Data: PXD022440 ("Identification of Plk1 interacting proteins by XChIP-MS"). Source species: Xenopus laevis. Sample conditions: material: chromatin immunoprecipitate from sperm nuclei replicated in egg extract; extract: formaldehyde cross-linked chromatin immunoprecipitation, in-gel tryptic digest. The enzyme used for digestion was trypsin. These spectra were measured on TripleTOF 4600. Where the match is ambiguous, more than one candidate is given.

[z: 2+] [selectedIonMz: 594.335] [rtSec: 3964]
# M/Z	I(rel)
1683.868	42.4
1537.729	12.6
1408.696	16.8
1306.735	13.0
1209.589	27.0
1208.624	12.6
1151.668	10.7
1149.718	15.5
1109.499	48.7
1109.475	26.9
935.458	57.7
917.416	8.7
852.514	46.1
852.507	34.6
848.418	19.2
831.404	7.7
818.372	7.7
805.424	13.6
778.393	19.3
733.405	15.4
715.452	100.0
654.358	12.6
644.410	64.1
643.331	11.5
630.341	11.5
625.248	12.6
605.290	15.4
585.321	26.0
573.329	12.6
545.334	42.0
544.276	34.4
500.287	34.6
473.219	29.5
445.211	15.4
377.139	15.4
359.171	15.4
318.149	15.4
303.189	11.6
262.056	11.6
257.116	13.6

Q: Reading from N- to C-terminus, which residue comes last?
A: That is arginine (R).

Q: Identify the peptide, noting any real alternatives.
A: TSFHAVGSILR (prob. 0.99)

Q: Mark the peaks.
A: 545.334 (y5), 644.410 (y6), 715.452 (y7), 852.507 (y8), 500.287 (y9++), 473.219 (b4), 643.331 (b6), 318.149 (b3-H2O), 585.321 (prec-H2O++)

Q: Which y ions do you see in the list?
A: y5, y6, y7, y8 and y9.

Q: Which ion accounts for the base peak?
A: At m/z 715.452: y7, corresponding to the last 7 residues (AVGSILR), charge 1+.

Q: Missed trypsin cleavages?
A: The peptide contains none.

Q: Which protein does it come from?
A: Mitochondrial 2-oxoglutarate/malate carrier protein (slc25a11.L, Q0IH35), residues 54 to 64 (other genes whose proteins hold it: 1).